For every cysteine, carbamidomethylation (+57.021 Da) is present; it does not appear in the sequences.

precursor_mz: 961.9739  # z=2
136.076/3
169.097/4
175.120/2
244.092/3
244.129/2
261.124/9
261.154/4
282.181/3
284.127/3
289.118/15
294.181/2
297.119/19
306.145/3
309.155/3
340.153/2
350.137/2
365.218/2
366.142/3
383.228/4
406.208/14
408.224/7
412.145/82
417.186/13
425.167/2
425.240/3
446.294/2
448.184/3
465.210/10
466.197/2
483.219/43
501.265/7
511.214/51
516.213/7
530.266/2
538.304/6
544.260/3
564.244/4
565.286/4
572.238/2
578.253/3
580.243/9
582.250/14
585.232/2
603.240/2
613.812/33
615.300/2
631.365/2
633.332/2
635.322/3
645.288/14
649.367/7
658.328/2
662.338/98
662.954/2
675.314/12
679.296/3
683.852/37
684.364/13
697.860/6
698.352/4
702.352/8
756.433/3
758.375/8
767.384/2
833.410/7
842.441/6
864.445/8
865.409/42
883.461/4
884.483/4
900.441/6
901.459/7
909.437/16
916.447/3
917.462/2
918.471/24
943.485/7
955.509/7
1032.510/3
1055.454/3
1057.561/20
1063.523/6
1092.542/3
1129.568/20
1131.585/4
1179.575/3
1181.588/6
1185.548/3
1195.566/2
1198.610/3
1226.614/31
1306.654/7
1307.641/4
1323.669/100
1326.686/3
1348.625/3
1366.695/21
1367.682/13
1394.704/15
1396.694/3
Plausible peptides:
1. QGQDVAPPPNPGDQIFNK selected as M+1 (0.70)
2. Q(deam)GQDVAPPPNPGDQIFNK (0.20)
A deamidated peptide is hard to tell from a heavier isotope of the unmodified one.
Protein: Microtubule-associated protein RP/EB family member 3 (MAPRE3, Q9UPY8)
Measured neutral mass: 1921.933 Da (M+1 peak)
Annotated peaks for the first candidate: internal-AP at 169.097 | internal-QD at 244.092 | y2-NH3 at 244.129 | y2 at 261.154 | b3-NH3 at 297.119 | internal-PPN at 309.155 | internal-VAPP at 365.218 | internal-PPPN at 406.208 | y3 at 408.224 | b4-NH3 at 412.145 | b5-NH3 at 511.214 | y10^2 at 565.286 | internal-PPNPGD at 578.253 | b6-NH3 at 582.250 | y11^2 at 613.812 | y5 at 649.367 | y12^2 at 662.338 | y13^2 at 697.860 | y8 at 918.471 | y9 at 1032.510 | y10 at 1129.568 | y11 at 1226.614 | y12-NH3 at 1306.654 | y12 at 1323.669 | y13 at 1394.704

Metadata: The specimen is from Homo sapiens. Experimental condition: run type: fraction series; strain: MHCC97H; material: cells; health: hepatocellular carcinoma; method: Q Exactive, data-dependent LC-MS/MS; fraction: fraction 1. The method of fragmentation was HCD.